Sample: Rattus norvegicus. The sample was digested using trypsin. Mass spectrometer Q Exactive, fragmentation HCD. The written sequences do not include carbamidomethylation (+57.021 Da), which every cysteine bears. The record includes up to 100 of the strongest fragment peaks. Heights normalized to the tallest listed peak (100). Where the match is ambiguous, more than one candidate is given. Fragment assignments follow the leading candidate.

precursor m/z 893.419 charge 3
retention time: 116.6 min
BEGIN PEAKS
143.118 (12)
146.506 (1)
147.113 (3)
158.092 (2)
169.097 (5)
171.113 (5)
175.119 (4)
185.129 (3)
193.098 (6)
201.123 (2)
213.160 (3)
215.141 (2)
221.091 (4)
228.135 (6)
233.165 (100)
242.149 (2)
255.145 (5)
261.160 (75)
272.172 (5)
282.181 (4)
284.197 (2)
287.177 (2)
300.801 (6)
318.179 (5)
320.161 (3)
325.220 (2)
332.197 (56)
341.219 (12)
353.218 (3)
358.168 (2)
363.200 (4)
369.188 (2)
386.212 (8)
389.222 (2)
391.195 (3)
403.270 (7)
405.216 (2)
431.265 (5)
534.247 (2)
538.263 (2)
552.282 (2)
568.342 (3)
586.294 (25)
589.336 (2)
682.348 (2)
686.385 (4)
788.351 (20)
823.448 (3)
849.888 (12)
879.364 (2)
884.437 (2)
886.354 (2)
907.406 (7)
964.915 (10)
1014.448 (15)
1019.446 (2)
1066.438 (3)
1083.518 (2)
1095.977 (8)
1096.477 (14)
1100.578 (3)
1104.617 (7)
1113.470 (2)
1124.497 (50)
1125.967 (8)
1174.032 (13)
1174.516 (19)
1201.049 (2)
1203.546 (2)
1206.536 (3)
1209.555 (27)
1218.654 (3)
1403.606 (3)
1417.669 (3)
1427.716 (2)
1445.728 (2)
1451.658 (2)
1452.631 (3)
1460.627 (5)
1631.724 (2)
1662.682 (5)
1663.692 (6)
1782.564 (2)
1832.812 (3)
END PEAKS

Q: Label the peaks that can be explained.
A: 143.118 -> int. AV-CO, 158.092 -> y1-NH3+, 171.113 -> int. AV, 175.119 -> y1+, 185.129 -> int. IA, 193.098 -> int. GY-CO, 221.091 -> int. GY, 228.135 -> int. AVG, 233.165 -> a2+, 255.145 -> y2-NH3+, 261.160 -> b2+, 272.172 -> y2+, 284.197 -> int. IAV, 320.161 -> int. VGY, 332.197 -> b3+, 341.219 -> int. IAVG, 369.188 -> y3-NH3+, 386.212 -> y3+, 391.195 -> int. AVGY, 403.270 -> a4+, 431.265 -> b4+, 586.294 -> y5+, 788.351 -> y7+, 849.888 -> y14++, 886.354 -> y8-NH3+, 907.406 -> y15++, 964.915 -> y16++, 1014.448 -> y17++, 1066.438 -> y9+, 1095.977 -> y18++, 1096.477 -> y18++ iso1, 1124.497 -> y19++, 1174.032 -> y20++, 1209.555 -> y21++, 1451.658 -> y12-NH3+

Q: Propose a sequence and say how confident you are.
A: FIAVGYVDDTEFVRYDSDAENPR
Est. probability: 0.99

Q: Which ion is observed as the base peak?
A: m/z: 233.165 | Ion: a2+ | Description: the first 2 residues (FI), charge 1+, minus CO

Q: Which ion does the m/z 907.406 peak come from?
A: m/z 907.406 corresponds to y15++, i.e. the last 15 residues (DTEFVRYDSDAENPR), charge 2+.